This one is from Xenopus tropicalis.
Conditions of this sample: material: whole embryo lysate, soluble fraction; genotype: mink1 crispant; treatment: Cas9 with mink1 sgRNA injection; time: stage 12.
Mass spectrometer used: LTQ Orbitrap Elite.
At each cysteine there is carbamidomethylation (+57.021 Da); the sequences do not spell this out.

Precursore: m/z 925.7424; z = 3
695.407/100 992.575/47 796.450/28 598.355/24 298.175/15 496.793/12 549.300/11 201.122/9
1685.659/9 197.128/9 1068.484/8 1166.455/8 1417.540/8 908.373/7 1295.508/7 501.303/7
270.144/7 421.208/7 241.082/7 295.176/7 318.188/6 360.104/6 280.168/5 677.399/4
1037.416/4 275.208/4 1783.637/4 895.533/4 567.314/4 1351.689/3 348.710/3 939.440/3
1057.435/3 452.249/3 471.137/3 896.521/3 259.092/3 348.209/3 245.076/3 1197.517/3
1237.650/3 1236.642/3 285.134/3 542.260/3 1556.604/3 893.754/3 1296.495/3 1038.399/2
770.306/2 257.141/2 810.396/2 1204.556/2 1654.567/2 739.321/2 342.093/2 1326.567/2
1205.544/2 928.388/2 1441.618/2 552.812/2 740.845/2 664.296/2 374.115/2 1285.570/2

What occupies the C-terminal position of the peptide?
Lysine [K].

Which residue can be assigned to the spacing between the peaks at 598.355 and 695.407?
Difference 97.052, in line with proline (P) (residue mass 97.053).

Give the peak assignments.
197.13 is int(PV), 201.12 is b2, 241.08 is int(EE-H2O), 245.08 is int(ED), 259.09 is int(EE), 270.14 is b3-H3PO4, 275.21 is y2, 280.17 is int(PVT-H2O), 298.18 is int(PVT), 342.09 is int(EDD-H2O), 348.21 is y6++, 360.10 is int(EDD), 374.12 is int(EDE), 421.21 is int(PPPE), 452.25 is int(PPEK), 496.79 is y9++, 501.30 is y4, 549.30 is int(PPPEK), 598.36 is y5, 664.30 is b6, 677.40 is y6-H2O, 695.41 is y6, 796.45 is y7, 810.40 is b8-H3PO4, 895.53 is y8, 896.52 is y8 M+1, 908.37 is b8, 939.44 is b9-H3PO4, 992.58 is y9, 1037.42 is b9, 1068.48 is b10-H3PO4, 1166.46 is b10, 1197.52 is b11-H3PO4, 1204.56 is y21++, 1236.64 is y11, 1237.65 is y11 M+1, 1295.51 is b11, 1296.50 is b11 M+1, 1326.57 is b12-H3PO4, 1351.69 is y12, 1441.62 is b13-H3PO4, 1556.60 is b14-H3PO4, 1654.57 is b14, 1685.66 is b15-H3PO4, 1783.64 is b15

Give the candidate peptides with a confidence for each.
1. SLS[Phospho]PKAEDEEEEDDEPVTPPPEKK (good)

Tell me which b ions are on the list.
b2, b6, b8, b9, b10, b11, b14 and b15.

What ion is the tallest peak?
The ion at m/z 695.407 is y6, corresponding to the last 6 residues (PPPEKK), charge 1+.

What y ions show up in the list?
y2, y4, y5, y6, y7, y8, y9, y11, y12 and y21.

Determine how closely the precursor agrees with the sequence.
The m/z calculates to 925.7426, so the error is -0.2 ppm.